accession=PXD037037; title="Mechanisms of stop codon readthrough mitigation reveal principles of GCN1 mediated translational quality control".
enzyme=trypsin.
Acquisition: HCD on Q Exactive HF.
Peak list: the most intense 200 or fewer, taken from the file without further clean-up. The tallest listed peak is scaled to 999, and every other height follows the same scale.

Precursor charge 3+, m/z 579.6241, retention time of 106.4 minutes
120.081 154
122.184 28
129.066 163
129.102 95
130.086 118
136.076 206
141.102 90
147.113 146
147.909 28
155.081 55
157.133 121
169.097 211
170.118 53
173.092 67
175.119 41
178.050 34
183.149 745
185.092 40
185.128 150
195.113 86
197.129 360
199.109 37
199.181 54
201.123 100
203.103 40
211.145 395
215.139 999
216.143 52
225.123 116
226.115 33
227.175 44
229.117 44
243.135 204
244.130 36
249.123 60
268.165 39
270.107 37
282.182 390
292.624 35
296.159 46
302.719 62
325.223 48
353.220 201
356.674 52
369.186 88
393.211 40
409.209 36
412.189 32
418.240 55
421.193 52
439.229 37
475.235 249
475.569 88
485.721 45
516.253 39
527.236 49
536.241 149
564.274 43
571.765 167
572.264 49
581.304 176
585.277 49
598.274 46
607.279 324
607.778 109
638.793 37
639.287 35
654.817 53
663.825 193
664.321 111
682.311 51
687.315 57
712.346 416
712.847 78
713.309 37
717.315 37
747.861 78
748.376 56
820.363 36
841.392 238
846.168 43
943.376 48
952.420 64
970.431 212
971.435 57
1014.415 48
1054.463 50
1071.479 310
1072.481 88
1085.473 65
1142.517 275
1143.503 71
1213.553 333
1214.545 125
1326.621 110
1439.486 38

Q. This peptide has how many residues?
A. The peptide has 15 residues.

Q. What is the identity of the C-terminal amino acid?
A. K, lysine.

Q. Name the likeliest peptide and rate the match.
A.
1. EIAPLAATEEMYRDK	0.99

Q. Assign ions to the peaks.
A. 215.139 (a2), 183.149 (int(PL-CO)), 712.346 (y5), 211.145 (int(PL)), 282.182 (int(IAP)), 1213.553 (y10), 607.279 (y10++), 1071.479 (y8), 1142.517 (y9), 475.235 (y12+++), 841.392 (y6), 970.431 (y7), 169.097 (int(AP)), 136.076 (Imm-Y), 243.135 (b2), 353.220 (int(APLA)), 663.825 (y11++), 581.304 (y4), 571.765 (y9++), 185.128 (int(IA)), 536.241 (y8++), 147.113 (y1), 157.133 (int(IA-CO)), 130.086 (y1-NH3), 225.123 (b2-H2O), 664.321 (y11++ isotope), 1326.621 (y11), 607.778 (y10++ isotope), 129.102 (y1-H2O), 141.102 (int(AP-CO)), 1072.481 (y8 isotope), 475.569 (y12+++ isotope), 747.861 (y13++), 173.092 (int(AT)), 952.420 (y7-H2O), 971.435 (y7 isotope), 155.081 (int(AT-H2O)), 418.240 (y3), 654.817 (y11-H2O++), 421.193 (y6++), 356.674 (y5++), 216.143 (a2 isotope), 1054.463 (y8-NH3), 572.264 (y9++ isotope), 527.236 (y8-H2O++), 296.159 (b3-H2O), 598.274 (y10-H2O++), 485.721 (y7++), 564.274 (y4-NH3), 393.211 (b4-H2O), 244.130 (y2-H2O), 412.189 (y6-H2O++)